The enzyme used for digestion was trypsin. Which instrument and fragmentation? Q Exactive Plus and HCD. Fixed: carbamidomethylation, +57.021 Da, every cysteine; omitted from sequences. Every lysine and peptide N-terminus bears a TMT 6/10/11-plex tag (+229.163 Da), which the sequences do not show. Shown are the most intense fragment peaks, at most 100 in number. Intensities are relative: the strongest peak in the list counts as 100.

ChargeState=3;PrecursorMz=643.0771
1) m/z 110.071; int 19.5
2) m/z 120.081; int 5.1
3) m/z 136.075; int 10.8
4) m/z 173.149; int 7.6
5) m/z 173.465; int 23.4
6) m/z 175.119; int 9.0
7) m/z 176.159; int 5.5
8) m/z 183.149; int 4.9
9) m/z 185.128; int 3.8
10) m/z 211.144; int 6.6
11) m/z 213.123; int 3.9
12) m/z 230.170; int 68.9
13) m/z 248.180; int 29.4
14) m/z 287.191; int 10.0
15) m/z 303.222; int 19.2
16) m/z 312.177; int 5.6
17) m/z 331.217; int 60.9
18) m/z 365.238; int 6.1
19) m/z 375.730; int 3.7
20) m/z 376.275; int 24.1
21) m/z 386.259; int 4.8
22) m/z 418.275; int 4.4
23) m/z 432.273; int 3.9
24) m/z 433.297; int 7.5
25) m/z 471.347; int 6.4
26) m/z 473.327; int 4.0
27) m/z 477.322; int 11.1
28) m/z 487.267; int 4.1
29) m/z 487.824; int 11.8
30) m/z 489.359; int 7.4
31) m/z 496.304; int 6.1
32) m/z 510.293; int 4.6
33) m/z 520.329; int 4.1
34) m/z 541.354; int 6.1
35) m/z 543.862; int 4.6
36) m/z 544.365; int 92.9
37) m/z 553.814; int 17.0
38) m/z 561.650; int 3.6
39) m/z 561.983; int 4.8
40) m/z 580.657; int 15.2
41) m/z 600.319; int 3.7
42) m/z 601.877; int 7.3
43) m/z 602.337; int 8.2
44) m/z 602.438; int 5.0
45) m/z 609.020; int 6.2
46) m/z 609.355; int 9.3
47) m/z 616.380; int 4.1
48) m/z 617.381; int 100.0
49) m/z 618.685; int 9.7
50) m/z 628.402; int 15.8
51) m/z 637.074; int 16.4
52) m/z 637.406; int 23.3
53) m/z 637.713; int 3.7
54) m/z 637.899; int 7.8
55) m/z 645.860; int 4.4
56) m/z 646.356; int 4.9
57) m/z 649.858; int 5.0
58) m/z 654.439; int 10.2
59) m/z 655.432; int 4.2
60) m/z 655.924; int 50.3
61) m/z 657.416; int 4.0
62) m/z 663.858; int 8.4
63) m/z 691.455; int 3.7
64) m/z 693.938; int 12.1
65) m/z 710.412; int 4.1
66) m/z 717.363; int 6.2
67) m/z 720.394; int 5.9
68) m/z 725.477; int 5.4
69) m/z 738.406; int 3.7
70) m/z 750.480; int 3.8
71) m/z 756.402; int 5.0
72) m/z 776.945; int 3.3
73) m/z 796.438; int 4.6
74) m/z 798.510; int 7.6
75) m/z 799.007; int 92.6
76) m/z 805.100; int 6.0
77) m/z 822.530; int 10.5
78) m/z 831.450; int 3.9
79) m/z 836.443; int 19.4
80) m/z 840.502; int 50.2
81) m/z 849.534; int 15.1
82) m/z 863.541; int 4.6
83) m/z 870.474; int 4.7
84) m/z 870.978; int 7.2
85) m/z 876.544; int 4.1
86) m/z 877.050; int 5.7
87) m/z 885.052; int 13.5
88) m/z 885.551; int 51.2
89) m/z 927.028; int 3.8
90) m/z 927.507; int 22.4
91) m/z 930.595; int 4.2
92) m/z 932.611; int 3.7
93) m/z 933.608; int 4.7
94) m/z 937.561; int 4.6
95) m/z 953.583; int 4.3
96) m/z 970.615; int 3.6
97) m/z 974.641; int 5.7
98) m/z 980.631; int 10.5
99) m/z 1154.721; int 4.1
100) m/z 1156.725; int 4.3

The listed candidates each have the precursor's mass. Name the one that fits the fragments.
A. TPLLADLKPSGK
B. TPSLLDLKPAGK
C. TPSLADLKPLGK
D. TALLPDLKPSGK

Selected: A, TPLLADLKPSGK. Matched b and y fragment ions: 18 for A, 5 for B, 5 for C and 14 for D.

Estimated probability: 0.99
Fragment annotation: 376.28: y1 | 433.30: y2 | 520.33: y3 | 617.38: y4 | 974.64: y5 | 487.82: y5++ | 544.37: y6++ | 601.88: y7++ | 693.94: y9++ | 750.48: y10++ | 799.01: y11++ | 331.22: b1 | 541.35: b3 | 654.44: b4 | 725.48: b5 | 840.50: b6 | 953.58: b7 | 655.92: b8++ | 303.22: a1 | 637.07: precursor-H2O+++ | 183.15: PL-CO internal | 185.13: LA internal | 211.14: PL internal | 471.35: LK internal | 510.29: PLLAD internal | 655.43: LKPS internal | 657.42: ADLK internal | 230.17: cleaved tag | 637.41: precursor-H2O+++ M+1